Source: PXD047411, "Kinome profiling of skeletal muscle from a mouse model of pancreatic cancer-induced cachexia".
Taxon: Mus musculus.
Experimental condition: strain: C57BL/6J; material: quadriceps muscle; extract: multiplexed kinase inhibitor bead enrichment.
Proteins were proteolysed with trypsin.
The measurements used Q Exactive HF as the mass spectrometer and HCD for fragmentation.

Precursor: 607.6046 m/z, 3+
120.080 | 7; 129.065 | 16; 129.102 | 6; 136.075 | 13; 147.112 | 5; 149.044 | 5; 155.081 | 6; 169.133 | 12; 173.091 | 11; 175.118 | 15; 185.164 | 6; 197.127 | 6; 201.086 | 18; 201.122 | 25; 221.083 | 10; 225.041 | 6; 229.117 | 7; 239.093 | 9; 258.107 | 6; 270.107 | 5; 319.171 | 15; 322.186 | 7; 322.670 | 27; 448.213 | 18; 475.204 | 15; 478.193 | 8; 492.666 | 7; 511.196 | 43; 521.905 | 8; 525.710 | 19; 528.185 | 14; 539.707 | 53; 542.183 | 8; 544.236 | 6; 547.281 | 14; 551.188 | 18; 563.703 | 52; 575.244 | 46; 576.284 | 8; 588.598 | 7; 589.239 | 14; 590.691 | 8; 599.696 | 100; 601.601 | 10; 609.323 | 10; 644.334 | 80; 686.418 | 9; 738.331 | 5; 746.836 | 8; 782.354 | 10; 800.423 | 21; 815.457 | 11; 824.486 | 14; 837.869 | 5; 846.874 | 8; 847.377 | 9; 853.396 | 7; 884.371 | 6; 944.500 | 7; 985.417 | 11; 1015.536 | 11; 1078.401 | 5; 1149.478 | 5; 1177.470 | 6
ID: GAEAANVTGPDGVPVEGSR with a calcium ion in place of two protons (+37.947 Da) (unlocalised)
ID confidence: 90%
Precursor neutral mass: 1819.792 Da
Identified fragments: 644.334 [y6+] | 322.670 [y6++] | 800.423 [y8+] | 448.213 [y4+] | 129.065 [b2+] | 319.171 [y3+] | 175.118 [y1+] | 547.281 [y5+] | 601.601 [precursor-H2O+++] | 782.354 [y16++] | 847.377 [y17++ iso1] | 521.905 [y16+++] | 746.836 [y15++] | 846.874 [y17++] | 588.598 [y18+++] | 258.107 [b3+] | 1177.470 [b13+] | 837.869 [y17-H2O++] | 1078.401 [b12+] | 1149.478 [a13+]